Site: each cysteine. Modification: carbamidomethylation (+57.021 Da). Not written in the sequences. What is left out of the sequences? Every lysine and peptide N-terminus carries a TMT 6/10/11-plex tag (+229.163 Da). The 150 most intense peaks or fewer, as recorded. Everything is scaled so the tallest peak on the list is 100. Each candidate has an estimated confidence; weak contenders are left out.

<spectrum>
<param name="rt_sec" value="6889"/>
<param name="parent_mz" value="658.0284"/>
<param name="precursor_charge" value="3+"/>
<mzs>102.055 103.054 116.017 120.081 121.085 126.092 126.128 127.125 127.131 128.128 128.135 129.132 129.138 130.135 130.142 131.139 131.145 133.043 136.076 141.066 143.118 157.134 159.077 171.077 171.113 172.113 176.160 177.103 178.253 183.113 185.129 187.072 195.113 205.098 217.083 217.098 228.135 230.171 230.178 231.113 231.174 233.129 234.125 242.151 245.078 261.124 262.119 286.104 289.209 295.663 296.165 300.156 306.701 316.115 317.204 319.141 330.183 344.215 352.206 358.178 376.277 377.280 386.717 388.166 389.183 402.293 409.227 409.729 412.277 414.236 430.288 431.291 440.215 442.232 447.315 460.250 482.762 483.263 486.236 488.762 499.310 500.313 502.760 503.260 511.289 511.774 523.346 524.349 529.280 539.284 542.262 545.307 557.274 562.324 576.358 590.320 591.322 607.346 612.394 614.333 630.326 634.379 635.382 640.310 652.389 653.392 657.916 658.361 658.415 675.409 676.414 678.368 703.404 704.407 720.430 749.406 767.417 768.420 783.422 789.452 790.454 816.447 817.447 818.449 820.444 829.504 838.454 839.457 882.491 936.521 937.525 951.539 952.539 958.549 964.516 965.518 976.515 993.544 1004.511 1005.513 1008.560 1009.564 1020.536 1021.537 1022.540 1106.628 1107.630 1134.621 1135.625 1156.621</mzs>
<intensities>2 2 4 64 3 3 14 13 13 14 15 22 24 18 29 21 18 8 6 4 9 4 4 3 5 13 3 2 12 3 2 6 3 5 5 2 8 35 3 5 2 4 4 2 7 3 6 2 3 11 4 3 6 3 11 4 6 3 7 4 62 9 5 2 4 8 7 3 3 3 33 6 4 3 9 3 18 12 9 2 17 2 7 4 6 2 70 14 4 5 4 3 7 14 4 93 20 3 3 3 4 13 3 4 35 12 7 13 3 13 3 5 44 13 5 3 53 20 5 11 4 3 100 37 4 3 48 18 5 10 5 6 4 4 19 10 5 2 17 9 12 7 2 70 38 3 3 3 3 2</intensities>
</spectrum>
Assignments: 376.28 -> y1, 523.35 -> y2, 652.39 -> y3, 767.42 -> y4, 838.45 -> y5, 951.54 -> y6, 1008.56 -> y7, 317.20 -> b1, 430.29 -> b2, 590.32 -> b3, 703.40 -> b4, 817.45 -> b5, 964.52 -> b6, 1021.54 -> b7, 1134.62 -> b8, 634.38 -> y3-18, 749.41 -> y4-18, 820.44 -> y5-18, 412.28 -> b2-18, 1004.51 -> b7-17, 289.21 -> a1, 402.29 -> a2, 562.32 -> a3, 675.41 -> a4, 789.45 -> a5, 936.52 -> a6, 993.54 -> a7, 1106.63 -> a8, 143.12 -> int GL-28, 157.13 -> int LA-28, 159.08 -> int AD-28, 171.11 -> int GL, 177.10 -> int FG-28, 185.13 -> int LA, 187.07 -> int AD, 205.10 -> int FG, 217.08 -> int DE-28, 228.14 -> int LN, 234.13 -> int NF-28, 242.15 -> int GLA, 245.08 -> int DE, 262.12 -> int NF, 300.16 -> int LAD, 316.12 -> int ADE, 319.14 -> int NFG, 388.17 -> int CLN, 102.06 -> imm. E, 120.08 -> imm. F, 133.04 -> imm. C(cam), 230.17 -> whole tag, 126.13 -> reporter, 127.13 -> reporter, 127.13 -> reporter, 128.13 -> reporter, 128.14 -> reporter, 129.13 -> reporter, 129.14 -> reporter, 130.14 -> reporter, 130.14 -> reporter, 131.14 -> reporter, 131.15 -> reporter, 121.09 -> imm. F isotope, 231.17 -> whole tag isotope, 377.28 -> y1 isotope, 431.29 -> b2 isotope, 524.35 -> y2 isotope, 591.32 -> b3 isotope, 635.38 -> y3-18 isotope, 653.39 -> y3 isotope, 676.41 -> a4 isotope, 704.41 -> b4 isotope, 768.42 -> y4 isotope, 790.45 -> a5 isotope, 818.45 -> b5 isotope, 839.46 -> y5 isotope, 937.53 -> a6 isotope, 952.54 -> y6 isotope, 965.52 -> b6 isotope, 1005.51 -> b7-17 isotope, 1009.56 -> y7 isotope, 1022.54 -> b7 isotope, 1107.63 -> a8 isotope, 1135.63 -> b8 isotope
Possible peptides:
- SICLNFGLADEFK [99%]
PTMs: only the fixed ones
Elemental formula: C84[13C]8H144N18[15N]2O25S
Mass error: +4.7 ppm
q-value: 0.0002
Source protein: Glutamine--tRNA ligase (glnS, B8G0E0)
Position in protein: 46-58

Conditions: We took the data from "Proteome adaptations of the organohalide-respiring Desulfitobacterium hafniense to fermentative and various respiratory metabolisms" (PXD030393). Sample origin: Desulfitobacterium hafniense DCB-2. Sample conditions: strain: DCB-2; material: cells; extract: OFF-Gel peptide fraction; fraction: 02. Proteins were digested with trypsin. The instrument in this experiment was Orbitrap Fusion Lumos; ions were fragmented by HCD.